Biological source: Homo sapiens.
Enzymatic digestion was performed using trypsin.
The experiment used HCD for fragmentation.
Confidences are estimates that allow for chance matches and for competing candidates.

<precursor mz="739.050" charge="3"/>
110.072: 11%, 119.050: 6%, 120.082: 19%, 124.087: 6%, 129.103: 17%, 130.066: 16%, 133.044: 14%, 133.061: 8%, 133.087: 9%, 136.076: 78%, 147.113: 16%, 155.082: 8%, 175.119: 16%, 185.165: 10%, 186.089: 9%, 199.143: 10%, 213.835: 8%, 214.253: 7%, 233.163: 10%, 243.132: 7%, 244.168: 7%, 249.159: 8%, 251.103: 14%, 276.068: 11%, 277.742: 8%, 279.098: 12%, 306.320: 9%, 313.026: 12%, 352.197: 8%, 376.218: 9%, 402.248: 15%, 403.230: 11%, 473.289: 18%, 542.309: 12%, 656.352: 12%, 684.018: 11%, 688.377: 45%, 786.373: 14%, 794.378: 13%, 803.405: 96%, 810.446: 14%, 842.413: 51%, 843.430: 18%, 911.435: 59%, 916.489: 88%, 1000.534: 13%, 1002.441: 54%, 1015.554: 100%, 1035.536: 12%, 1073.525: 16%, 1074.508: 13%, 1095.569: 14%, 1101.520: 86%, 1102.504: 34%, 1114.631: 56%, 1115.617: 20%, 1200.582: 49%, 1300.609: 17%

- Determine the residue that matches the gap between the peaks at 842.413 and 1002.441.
  The residue matching the gap of 160.028 is cysteine (C) with carbamidomethylation, residue mass 160.031.

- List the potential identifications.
  [+43.0058]-RLTQNADC[+57.0215]VVVLDNTALNR
Confidence: 0.99
Not ruled out: nothing close

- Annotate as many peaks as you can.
  * 175.119 = y1
* 402.248 = y3
* 473.289 = y4
* 688.377 = y6
* 803.405 = y7
* 916.489 = y8
* 1015.554 = y9
* 1114.631 = y10
* 542.309 = b4
* 656.352 = b5
* 842.413 = b7
* 1002.441 = b8
* 1101.520 = b9
* 1200.582 = b10
* 786.373 = y7-NH3
* 1073.525 = a9
* 186.089 = internal-NA
* 199.143 = internal-VV
* 276.068 = internal-DC[+57.0215]
* 133.044 = imm(C(cam))

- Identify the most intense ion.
  m/z 1015.554 is assigned as y9, that is, the last 9 residues (VLDNTALNR), charge 1+.